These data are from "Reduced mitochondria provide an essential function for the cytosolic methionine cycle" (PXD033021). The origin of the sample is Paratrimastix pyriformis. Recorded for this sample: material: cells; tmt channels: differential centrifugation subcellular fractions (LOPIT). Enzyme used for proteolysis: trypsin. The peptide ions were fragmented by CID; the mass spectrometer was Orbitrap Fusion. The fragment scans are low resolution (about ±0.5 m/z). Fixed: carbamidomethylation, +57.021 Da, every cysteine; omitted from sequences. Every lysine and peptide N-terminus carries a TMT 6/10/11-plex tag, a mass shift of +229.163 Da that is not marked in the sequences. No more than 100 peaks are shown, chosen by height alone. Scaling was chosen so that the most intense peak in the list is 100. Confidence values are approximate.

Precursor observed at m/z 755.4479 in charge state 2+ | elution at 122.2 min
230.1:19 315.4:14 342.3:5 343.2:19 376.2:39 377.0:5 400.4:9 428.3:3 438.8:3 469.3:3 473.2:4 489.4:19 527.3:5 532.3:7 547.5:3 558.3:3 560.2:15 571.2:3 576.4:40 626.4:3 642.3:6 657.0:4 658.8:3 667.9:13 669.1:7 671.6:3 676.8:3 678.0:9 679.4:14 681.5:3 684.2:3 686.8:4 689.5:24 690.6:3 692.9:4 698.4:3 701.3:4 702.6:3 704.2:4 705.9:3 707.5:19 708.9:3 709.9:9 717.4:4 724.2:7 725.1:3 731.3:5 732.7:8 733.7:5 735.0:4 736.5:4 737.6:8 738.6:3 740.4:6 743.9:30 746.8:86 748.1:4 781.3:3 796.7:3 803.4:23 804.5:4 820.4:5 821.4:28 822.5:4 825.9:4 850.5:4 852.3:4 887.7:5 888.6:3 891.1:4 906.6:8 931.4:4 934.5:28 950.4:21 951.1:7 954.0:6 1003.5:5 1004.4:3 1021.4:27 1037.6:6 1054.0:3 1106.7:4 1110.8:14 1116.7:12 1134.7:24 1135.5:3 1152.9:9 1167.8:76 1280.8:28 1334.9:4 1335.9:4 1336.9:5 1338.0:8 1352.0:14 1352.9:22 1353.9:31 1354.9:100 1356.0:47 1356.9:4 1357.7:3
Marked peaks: 376.2 is y1, 489.4 is y2, 576.4 is y3, 689.5 is y4, 950.4 is y6, 1167.8 is y8, 343.2 is b1, 400.4 is b2, 560.2 is b3, 707.5 is b4, 821.4 is b5, 934.5 is b6, 1021.4 is b7, 1134.7 is b8, 671.6 is y4-H2O, 1003.5 is b7-H2O, 315.4 is a1, 532.3 is a3, 679.4 is a4, 803.4 is y5 or b5-H2O, 746.8 is parent-H2O²⁺, 690.6 is y4+i, 822.5 is b5+i, 1004.4 is b7-H2O+i
Leading candidate: LGCFNLSLK
Est. probability: 99%
Mods: only the fixed ones
Precursor mass error: +1.4 ppm
Matched intensity: 47%
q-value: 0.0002
Protein's organism: Paratrimastix pyriformis
Neutral mass: 1508.881 Da
Residues the ladder does not order: none